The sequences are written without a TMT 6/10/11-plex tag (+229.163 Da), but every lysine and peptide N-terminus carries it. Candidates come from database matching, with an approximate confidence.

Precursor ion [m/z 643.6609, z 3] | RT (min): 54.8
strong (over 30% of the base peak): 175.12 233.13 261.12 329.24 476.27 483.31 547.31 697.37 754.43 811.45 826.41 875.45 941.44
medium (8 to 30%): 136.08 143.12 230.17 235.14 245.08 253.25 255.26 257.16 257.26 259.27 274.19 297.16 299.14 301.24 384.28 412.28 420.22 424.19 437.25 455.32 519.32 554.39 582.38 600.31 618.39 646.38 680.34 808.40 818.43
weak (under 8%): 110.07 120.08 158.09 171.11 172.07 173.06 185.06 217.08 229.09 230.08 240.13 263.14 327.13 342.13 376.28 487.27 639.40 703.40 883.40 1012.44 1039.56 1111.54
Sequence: VM(+15.99)AVGDGIDEPYYVR 0.99
Precursor error: +2.9 ppm
Bond coverage: 14 of 14
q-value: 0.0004
Organism: Pisum sativum
Order not shown by the fragments: none
Explained peaks: {"y5": 697.37, "b2": 476.27, "b3": 547.31, "b1": 329.24, "y7": 941.44, "b7": 875.45, "int. PY": 261.12, "y1": 175.12, "b3-CH4SO": 483.31, "b6-CH4SO": 754.43, "b7-CH4SO": 811.45, "y6": 826.41, "int. PY-CO": 233.13, "whole tag": 230.17, "a3": 519.32, "immonium Y": 136.08, "a1": 301.24, "b4": 646.38, "y4": 600.31, "int. PYY": 424.19, "b2-CH4SO": 412.28, "a4": 618.39, "b6": 818.43, "y3": 437.25, "b4-CH4SO": 582.38, "y6-H2O": 808.40, "int. AV-CO": 143.12, "int. DE": 245.08, "y3-NH3": 420.22, "int. YV-CO": 235.14, "y2": 274.19, "y5-NH3": 680.34, "y2-NH3": 257.16, "int. YY-CO": 299.14, "int. GD": 173.06, "b5": 703.40, "int. DE-CO": 217.08, "y1-NH3": 158.09, "int. YV": 263.14, "b5-CH4SO": 639.40, "int. DEP": 342.13, "int. YY": 327.13, "int. AV": 171.11, "y9": 1111.54, "int. GDG": 230.08, "b9-CH4SO": 1039.56}

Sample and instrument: The sample was sourced from Lathyrus oleraceus subsp. oleraceus. Sample conditions: material: seed protein isolate. The peptides come from proteins digested with trypsin. Measurements were performed with Q Exactive as the instrument.